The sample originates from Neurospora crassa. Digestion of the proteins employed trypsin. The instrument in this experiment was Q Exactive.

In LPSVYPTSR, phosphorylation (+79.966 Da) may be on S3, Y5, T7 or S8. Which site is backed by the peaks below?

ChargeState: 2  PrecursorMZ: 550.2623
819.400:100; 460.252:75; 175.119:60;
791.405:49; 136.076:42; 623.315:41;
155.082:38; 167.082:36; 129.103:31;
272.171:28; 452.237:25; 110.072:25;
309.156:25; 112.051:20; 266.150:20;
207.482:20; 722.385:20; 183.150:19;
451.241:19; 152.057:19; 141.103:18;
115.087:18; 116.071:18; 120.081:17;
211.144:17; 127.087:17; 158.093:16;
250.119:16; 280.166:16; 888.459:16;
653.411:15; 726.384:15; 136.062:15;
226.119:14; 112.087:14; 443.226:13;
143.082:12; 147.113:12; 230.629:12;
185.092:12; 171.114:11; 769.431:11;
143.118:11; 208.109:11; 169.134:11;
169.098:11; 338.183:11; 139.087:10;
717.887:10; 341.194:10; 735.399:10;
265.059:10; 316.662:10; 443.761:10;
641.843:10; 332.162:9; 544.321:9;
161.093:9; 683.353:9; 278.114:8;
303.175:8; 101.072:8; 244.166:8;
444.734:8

Putting the modification on S3 matches y5 at 623.315 and y6 at 722.385; putting it on Y5 does not. Supporting ion data: y4 at 460.252, y5 at 623.315 and y6 at 722.385. Fit: S3, not T7. The site that agrees with y4 at 460.252, y5 at 623.315 and y6 at 722.385 is S3 and not S8. So it is S3: LPS(+79.97)VYPTSR.

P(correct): 0.99
Peak annotations: y1 = 175.119 | y4 = 460.252 | y4++ = 230.629 | y5 = 623.315 | y6 = 722.385 | b2 = 211.144 | y1-NH3 = 158.093 | y4-NH3 = 443.226 | y7-H3PO4 = 791.405 | y8-H3PO4 = 888.459 | y8-H3PO4++ = 444.734 | b3-H3PO4 = 280.166 | a2 = 183.150 | R-NH3 immonium = 112.087 | Y immonium = 136.076